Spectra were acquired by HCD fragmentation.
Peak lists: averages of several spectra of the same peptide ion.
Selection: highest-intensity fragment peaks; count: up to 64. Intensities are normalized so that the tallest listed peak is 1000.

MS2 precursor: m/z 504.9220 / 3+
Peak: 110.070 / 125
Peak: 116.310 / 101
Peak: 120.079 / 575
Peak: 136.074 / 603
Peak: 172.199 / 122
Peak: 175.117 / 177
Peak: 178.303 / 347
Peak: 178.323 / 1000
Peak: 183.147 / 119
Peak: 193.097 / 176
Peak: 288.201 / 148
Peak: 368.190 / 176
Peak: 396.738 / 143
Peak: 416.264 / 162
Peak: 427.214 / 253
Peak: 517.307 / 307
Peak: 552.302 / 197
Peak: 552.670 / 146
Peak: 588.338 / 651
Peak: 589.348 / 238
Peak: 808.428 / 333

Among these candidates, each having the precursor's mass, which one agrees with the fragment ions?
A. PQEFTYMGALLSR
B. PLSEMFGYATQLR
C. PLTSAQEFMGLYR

Option: B; peptide: PLSEMFGYATQLR. Matched ions (b and y): 1 for A, 7 for B and 1 for C.

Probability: 99%
Fragment assignments: 588.338: y5 | 136.074: immonium Y | 120.079: immonium F | 808.428: y7 | 517.307: y4 | 427.214: b4 | 589.348: y5 M+1 | 175.117: y1 | 416.264: y3 | 288.201: y2 | 183.147: a2